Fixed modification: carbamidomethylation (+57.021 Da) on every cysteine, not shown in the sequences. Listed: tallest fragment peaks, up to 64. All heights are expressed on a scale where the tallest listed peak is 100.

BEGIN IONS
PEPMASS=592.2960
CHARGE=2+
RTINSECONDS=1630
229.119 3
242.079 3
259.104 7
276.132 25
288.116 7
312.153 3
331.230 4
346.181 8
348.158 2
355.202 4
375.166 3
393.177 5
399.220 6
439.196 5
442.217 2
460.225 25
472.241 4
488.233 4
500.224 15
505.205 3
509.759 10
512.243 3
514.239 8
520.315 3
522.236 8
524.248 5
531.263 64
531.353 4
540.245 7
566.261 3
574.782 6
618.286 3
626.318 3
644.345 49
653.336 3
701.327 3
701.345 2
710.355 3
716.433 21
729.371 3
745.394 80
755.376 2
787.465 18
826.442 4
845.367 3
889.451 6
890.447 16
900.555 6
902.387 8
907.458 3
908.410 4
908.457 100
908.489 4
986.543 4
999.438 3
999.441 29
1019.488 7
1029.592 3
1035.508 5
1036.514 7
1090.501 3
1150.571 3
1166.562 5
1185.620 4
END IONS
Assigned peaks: 259.104 = b2-NH3; 276.132 = b2; 346.181 = y4; 375.166 = int QYT-H2O; 393.177 = int QYT; 439.196 = b3; 460.225 = y5; 509.759 = y10-H2O^2; 514.239 = y6-NH3; 522.236 = b4-H2O; 531.263 = y6; 540.245 = b4; 644.345 = y7; 745.394 = y8; 890.447 = y9-H2O; 908.457 = y9; 1019.488 = y10-NH3; 1036.514 = y10
Peptide call: FQYTLANGGGR
Posterior probability: 0.99
Precursor error: -0.6 ppm
Matched intensity: 65%
Bond coverage: 7 of 10
Measured neutral mass: 1182.577 Da

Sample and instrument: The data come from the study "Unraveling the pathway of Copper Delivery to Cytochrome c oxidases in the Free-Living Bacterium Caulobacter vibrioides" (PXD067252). The material is from Caulobacter vibrioides NA1000. Recorded for this sample: strain: NA1000; material: whole cells. Digestion: trypsin. The data come from timsTOF Pro.